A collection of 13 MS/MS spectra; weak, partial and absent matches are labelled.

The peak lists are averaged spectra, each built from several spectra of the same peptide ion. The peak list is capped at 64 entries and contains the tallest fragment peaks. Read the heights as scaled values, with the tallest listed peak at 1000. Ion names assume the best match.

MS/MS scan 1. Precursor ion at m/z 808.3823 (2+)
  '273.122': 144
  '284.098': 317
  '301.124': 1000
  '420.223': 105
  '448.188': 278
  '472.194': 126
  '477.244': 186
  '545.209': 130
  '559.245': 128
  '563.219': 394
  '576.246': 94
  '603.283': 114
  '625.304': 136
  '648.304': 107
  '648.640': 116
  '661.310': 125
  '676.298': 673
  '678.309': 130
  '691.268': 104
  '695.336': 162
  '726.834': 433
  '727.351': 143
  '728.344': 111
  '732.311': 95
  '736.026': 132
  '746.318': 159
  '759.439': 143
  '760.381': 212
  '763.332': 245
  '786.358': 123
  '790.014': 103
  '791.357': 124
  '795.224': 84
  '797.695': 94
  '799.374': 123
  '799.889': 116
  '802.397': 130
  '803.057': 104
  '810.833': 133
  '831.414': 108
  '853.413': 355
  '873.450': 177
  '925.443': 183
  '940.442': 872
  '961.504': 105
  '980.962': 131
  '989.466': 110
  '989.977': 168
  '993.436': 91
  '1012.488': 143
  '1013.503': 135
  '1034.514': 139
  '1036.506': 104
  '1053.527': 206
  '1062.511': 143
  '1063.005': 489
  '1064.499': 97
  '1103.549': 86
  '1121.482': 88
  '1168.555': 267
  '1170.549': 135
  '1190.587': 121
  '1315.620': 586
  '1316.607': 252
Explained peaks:
420.223	y4
477.244	y5 +G
853.413	y9
940.442	y10 +S
1053.527	y11 +L
1168.555	y12 +D
1315.620	y13 +F
726.834	y14 2+ +H
301.124	b2 +YH
448.188	b3 +F
563.219	b4 +D
676.298	b5 +L
763.332	b6 +S
1036.506	y11-NH3
545.209	b4-H2O
1121.482	b10-H2O
648.304	a5
799.374	parent-H2O 2+
799.889	parent-H2O 2+ isotope
1316.607	y13 isotope
Call: YHFDLSGTAFGAMAK 0.99

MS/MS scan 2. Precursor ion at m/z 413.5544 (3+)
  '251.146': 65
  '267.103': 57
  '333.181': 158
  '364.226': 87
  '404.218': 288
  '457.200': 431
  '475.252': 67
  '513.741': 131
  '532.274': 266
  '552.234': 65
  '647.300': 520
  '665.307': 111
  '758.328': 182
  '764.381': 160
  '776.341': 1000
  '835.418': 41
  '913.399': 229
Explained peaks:
333.181	y3 +SAR
404.218	y4 +A
475.252	y5 +A
532.274	y6 +G
647.300	y7 +D
776.341	y8 +E
913.399	y9 +H
457.200	y9 2+
513.741	y10 2+ +L
764.381	b7
835.418	b8 +A
758.328	y8-H2O
251.146	internal LH
267.103	internal HE
364.226	internal LLH
Call: VLLHEDGAASAR 0.99

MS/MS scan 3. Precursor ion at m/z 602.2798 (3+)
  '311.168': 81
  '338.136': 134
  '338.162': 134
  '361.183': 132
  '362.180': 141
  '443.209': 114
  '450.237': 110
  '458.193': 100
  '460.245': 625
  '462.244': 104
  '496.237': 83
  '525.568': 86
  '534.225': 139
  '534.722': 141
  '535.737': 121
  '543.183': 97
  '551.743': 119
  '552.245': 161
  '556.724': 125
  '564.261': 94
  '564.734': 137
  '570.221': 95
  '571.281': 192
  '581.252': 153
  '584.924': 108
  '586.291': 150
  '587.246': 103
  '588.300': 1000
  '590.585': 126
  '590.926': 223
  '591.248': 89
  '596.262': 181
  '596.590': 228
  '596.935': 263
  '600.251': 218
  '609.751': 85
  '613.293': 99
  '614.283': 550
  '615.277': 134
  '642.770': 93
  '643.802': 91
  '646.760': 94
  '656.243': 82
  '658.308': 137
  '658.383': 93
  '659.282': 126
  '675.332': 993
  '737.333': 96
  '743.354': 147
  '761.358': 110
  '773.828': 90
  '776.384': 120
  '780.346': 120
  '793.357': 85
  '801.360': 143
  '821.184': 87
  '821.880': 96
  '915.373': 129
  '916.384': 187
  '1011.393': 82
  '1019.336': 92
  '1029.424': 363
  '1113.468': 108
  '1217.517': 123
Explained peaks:
361.183	y3 +EGR
460.245	y4 +V
588.300	y5 +Q
675.332	y6 +S
338.162	y6 2+
776.384	y7 +T
596.262	y10 2+ +WDN
614.283	b5
915.373	b7 +WD
458.193	b7 2+
1029.424	b8 +N
1217.517	b10 +TS
443.209	y4-NH3
571.281	y5-NH3
658.308	y6-NH3
587.246	y10-H2O 2+
643.802	y11-H2O 2+
1011.393	b8-H2O
1113.468	b9-NH3
556.724	b9-H2O 2+
600.251	b10-H2O 2+
586.291	a5
596.590	parent-NH3 3+
338.136	internal EAH
552.245	internal HLWD
615.277	b5 isotope
Call: YEAHLWDNTSQVEGR 0.99

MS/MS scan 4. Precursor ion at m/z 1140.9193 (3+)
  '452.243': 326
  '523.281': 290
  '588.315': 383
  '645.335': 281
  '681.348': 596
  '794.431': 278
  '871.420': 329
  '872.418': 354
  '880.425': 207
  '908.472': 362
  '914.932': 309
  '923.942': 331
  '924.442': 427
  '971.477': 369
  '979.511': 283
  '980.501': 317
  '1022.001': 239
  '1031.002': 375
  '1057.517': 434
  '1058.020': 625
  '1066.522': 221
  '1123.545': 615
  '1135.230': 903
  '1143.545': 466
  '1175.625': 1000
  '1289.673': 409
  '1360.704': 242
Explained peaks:
452.243	y4
523.281	y5 +A
681.348	y7 +SA
794.431	y8 +L
908.472	y9 +N
979.511	y10 +A
1175.625	y12 +PV
588.315	y12 2+
1289.673	y13 +N
645.335	y13 2+
1360.704	y14 +A
880.425	b16 2+
923.942	b17 2+ +S
1031.002	b19 2+ +LT
1066.522	b20 2+ +A
1123.545	b21 2+ +N
871.420	b16-H2O 2+
914.932	b17-H2O 2+
971.477	b18-H2O 2+
1022.001	b19-H2O 2+
1057.517	b20-H2O 2+
1058.020	b20-NH3 2+
1135.230	parent-NH3 3+
924.442	b17 2+ isotope
980.501	y10 isotope
Call: VELQYLHDYAGVNASVSLTANPVANLSAAFGTK 0.90

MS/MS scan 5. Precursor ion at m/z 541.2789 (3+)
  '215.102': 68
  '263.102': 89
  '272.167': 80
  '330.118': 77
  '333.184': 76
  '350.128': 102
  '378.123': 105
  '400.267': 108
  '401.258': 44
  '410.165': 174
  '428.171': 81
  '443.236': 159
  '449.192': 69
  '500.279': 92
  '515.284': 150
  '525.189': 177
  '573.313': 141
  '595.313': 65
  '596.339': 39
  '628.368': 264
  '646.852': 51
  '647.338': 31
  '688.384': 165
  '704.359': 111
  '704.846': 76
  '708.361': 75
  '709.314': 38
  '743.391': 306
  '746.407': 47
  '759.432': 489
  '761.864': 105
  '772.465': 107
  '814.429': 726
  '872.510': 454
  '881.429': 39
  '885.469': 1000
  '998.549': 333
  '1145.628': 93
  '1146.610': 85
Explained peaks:
272.167	y2 +PR
400.267	y3 +K
515.284	y4 +D
628.368	y5 +L
743.391	y6 +D
814.429	y7 +A
885.469	y8 +A
443.236	y8 2+
998.549	y9 +L
1145.628	y10 +F
573.313	y10 2+
646.852	y11 2+ +F
704.359	y12 2+ +D
761.864	y13 2+ +D
215.102	b2 +VD
330.118	b3 +D
263.102	internal DF
378.123	internal DDF
410.165	internal DFF
525.189	internal DDFF
Call: VDDFFLAADLDKPR 0.99

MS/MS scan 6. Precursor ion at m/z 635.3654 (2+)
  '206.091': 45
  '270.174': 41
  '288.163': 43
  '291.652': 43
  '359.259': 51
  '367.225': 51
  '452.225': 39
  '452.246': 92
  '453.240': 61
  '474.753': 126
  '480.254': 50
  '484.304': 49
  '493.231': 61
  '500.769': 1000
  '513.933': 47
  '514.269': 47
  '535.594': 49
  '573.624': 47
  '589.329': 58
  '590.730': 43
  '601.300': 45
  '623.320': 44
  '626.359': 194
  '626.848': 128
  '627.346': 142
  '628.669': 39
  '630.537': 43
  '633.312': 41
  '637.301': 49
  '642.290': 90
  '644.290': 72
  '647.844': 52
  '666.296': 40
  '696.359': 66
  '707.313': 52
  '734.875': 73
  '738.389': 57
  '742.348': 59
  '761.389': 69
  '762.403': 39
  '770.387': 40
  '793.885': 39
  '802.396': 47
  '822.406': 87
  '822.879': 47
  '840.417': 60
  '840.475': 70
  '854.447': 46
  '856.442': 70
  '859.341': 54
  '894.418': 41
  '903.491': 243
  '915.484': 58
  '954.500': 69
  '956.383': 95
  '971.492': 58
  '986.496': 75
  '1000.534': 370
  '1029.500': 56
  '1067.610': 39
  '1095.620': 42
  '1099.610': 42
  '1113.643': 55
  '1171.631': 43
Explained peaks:
359.259	y3 +VLK
903.491	y9
452.246	y9 2+
1000.534	y10 +P
500.769	y10 2+
1099.610	y11 +V
270.174	b3 +VAV
367.225	b4 +P
762.403	b9-H2O
626.359	parent-H2O 2+
626.848	parent-NH3 2+
627.346	parent-NH3 2+ isotope
Call: VAVPPGSTAMVLK 0.90

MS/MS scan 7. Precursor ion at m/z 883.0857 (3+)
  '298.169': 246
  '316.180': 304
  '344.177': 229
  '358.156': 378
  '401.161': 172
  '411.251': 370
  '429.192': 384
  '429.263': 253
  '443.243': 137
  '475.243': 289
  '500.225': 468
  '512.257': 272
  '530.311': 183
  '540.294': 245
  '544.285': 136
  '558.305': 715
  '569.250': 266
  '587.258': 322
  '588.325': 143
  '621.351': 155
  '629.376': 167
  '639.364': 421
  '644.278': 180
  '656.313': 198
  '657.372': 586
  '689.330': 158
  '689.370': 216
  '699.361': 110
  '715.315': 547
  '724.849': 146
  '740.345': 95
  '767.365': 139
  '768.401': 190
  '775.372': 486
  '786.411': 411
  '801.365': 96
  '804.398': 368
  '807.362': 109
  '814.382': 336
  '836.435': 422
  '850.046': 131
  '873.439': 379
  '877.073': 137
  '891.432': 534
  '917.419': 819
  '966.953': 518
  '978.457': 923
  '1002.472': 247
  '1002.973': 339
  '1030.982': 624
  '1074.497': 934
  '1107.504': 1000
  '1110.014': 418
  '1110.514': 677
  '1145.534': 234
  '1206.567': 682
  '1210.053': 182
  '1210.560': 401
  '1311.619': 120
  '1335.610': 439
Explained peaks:
512.257	y4
836.435	y8
917.419	y17 2+
966.953	y18 2+ +V
1002.472	y19 2+ +A
1030.982	y20 2+ +G
1074.497	y21 2+ +S
1110.014	y22 2+ +A
1145.534	y23 2+ +A
1210.053	y24 2+ +E
850.046	y25 3+ +E
358.156	b3 +VEE
429.192	b4 +A
500.225	b5 +A
587.258	b6 +S
644.278	b7 +G
715.315	b8 +A
814.382	b9 +V
569.250	b6-H2O
877.073	parent-H2O 3+
401.161	internal EEAA
1002.973	y19 2+ isotope
1110.514	y22 2+ isotope
1210.560	y24 2+ isotope
Call: VEEAASGAVAC[Carbamidomethyl]QLMDAAHPGAVPMHK 0.90

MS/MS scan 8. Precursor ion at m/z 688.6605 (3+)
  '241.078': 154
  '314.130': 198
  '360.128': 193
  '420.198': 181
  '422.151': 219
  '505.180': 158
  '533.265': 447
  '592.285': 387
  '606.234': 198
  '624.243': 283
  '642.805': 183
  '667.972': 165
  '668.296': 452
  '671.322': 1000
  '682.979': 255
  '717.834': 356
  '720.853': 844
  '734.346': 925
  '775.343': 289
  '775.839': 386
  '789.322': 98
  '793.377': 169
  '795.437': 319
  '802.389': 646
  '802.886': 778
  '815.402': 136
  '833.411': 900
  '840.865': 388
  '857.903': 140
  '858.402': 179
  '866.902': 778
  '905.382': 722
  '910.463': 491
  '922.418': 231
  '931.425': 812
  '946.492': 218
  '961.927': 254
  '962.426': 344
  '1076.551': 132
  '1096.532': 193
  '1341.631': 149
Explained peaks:
795.437	y6
910.463	y7 +D
1096.532	y8 +W
592.285	y9 2+ +S
642.805	y10 2+ +T
1341.631	y11 +G
671.322	y11 2+
720.853	y12 2+ +V
802.389	y13 2+ +Y
866.902	y14 2+ +E
931.425	y15 2+ +E
624.243	b5
793.377	y13-H2O 2+
857.903	y14-H2O 2+
858.402	y14-NH3 2+
922.418	y15-H2O 2+
314.130	b3-H2O
606.234	b5-H2O
682.979	parent-NH3 3+
360.128	internal TEE
422.151	internal EEY
802.886	y13 2+ isotope
Call: TTEEYVGTSWDELQHIR 0.99

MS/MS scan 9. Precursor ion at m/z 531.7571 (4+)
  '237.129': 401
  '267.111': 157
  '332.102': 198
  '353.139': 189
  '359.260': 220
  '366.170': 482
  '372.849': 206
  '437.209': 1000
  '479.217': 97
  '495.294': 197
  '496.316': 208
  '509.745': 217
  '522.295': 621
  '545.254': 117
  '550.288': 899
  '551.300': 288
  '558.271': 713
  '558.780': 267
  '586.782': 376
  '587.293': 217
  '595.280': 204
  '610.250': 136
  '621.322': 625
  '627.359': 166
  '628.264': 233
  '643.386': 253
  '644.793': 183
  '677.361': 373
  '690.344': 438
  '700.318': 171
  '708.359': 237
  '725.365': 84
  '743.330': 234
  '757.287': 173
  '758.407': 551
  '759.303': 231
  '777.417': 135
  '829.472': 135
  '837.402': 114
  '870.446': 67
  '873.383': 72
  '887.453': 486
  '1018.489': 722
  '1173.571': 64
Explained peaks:
359.260	y3 +VLK
496.316	y4 +H
643.386	y5 +F
758.407	y6 +D
887.453	y7 +E
1018.489	y8 +M
509.745	y8 2+
558.271	y9 2+ +P
586.782	y10 2+ +G
237.129	b2 +VH
366.170	b3 +E
437.209	b4 +A
550.288	b5 +I
621.322	b6 +A
708.359	b7 +S
837.402	b8 +E
743.330	y13-H2O 2+
690.344	b7-H2O
522.295	a5
332.102	internal SED
757.287	internal PMEDFH
551.300	b5 isotope
558.780	y9 2+ isotope
587.293	y10 2+ isotope
Call: VHEAIASEDGPMEDFHVLK 0.99

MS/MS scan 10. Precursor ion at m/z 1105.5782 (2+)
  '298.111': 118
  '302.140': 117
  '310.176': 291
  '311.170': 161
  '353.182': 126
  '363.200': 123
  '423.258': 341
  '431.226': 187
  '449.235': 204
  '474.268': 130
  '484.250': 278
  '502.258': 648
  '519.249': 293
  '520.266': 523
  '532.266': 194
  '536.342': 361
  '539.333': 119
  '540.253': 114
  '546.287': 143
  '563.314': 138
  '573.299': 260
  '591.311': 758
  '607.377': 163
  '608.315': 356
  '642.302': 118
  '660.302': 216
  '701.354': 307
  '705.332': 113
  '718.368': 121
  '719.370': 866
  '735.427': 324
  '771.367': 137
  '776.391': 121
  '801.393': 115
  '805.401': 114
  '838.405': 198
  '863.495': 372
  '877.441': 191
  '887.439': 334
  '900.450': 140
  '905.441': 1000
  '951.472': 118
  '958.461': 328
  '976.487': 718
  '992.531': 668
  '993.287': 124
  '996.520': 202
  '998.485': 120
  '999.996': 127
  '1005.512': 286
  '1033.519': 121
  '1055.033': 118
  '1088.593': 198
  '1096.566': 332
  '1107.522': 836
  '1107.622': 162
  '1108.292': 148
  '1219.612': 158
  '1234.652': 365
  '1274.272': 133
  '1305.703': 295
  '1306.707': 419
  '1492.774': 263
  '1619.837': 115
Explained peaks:
310.176	y2 +YK
423.258	y3 +I
536.342	y4 +L
607.377	y5 +A
735.427	y6 +Q
863.495	y7 +Q
992.531	y8 +E
1234.652	y10 +EL
1305.703	y11 +A
1619.837	y13 +QW
1005.512	y17 2+
1055.033	y18 2+ +V
449.235	b4
520.266	b5 +A
591.311	b6 +A
719.370	b7 +Q
905.441	b8 +W
976.487	b9 +A
1088.593	y9-NH3
996.520	y17-H2O 2+
431.226	b4-H2O
502.258	b5-H2O
573.299	b6-H2O
701.354	b7-H2O
887.439	b8-H2O
958.461	b9-H2O
563.314	a6
877.441	a8
1096.566	parent-H2O 2+
1306.707	y11 isotope
Call: TVFTAAQWAELEQQALIYK 0.99

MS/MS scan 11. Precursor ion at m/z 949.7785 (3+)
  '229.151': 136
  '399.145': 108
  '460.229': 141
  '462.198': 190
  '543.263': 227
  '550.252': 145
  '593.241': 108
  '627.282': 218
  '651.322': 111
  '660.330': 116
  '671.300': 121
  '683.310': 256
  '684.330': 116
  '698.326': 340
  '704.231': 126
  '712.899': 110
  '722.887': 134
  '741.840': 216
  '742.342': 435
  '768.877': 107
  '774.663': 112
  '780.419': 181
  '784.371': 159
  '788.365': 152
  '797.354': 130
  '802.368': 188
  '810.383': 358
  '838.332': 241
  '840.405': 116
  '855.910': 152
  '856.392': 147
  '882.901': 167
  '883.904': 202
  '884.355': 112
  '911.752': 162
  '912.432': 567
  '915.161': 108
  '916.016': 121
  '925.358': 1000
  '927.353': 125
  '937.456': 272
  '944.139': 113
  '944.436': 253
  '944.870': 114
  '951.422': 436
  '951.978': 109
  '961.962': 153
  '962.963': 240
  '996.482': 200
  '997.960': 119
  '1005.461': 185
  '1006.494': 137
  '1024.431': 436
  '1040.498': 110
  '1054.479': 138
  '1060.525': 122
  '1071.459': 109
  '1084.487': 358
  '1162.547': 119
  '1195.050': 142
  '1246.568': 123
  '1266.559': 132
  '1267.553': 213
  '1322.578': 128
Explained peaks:
593.241	y5
838.332	y7 +NM
925.358	y8 +S
1024.431	y9 +V
1266.559	y11 +EL
683.310	y12 2+ +V
937.456	b9
1084.487	b10 +M[Oxidation]
698.326	b13 2+ +PDV
741.840	b14 2+ +S
912.432	b17 2+ +VEL
961.962	b18 2+ +V
1005.461	b19 2+ +S
1322.578	b24 2+
460.229	b9-H2O 2+
996.482	b19-H2O 2+
627.282	internal PDVSVE
Call: VHQTGDVSLM[Oxidation]PDVSVELVSNMMEEGK 0.90

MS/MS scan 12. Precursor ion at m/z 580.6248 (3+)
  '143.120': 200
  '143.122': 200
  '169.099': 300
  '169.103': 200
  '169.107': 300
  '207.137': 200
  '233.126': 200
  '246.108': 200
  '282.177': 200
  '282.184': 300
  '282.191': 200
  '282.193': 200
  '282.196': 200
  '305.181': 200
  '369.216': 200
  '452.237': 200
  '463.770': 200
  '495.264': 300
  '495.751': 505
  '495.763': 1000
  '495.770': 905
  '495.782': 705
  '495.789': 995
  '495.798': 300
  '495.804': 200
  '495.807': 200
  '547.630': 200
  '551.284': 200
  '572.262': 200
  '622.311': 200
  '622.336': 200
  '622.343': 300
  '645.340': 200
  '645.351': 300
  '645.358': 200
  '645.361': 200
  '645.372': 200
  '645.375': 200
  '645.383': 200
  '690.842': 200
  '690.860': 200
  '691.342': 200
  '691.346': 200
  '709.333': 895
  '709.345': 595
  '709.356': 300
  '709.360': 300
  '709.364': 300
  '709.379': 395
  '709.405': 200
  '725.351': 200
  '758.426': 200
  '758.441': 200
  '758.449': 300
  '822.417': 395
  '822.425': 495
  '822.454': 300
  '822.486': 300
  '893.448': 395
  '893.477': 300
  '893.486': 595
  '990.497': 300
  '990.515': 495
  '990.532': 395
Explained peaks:
690.842	y12 2+
645.340	b12-H2O 2+
691.342	y12 2+ isotope
691.346	y12 2+ isotope
Call: VPYGTSFLDKQAEER 0.60

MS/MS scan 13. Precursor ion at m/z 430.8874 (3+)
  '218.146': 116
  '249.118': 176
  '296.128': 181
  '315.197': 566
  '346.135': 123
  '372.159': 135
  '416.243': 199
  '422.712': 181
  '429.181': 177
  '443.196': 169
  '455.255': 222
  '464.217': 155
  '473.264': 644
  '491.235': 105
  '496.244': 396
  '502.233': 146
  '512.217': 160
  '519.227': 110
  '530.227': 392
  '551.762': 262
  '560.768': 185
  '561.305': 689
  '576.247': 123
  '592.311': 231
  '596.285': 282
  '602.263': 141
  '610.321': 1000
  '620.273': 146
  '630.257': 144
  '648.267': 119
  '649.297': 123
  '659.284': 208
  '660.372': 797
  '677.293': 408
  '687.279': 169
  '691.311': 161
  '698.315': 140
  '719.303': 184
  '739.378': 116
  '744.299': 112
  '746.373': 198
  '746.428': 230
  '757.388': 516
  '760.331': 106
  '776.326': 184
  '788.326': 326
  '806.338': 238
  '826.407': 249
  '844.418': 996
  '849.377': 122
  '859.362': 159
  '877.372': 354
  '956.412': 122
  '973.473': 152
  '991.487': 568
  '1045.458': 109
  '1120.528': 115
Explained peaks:
218.146	y2 +AK
315.197	y3 +P
416.243	y4 +T
473.264	y5 +G
610.321	y6 +H
757.388	y7 +F
844.418	y8 +S
422.712	y8 2+
991.487	y9 +F
496.244	y9 2+
1120.528	y10 +E
560.768	y10 2+
596.285	y11 2+ +A
455.255	y5-H2O
592.311	y6-H2O
739.378	y7-H2O
826.407	y8-H2O
973.473	y9-H2O
551.762	y10-H2O 2+
296.128	internal HGT
372.159	internal SFH
429.181	internal SFHG
443.196	internal FHGT
519.227	internal FSFH
Call: VAEFSFHGTPAK 0.99

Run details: The sample was obtained from Zea mays. How were the ions fragmented? By CID.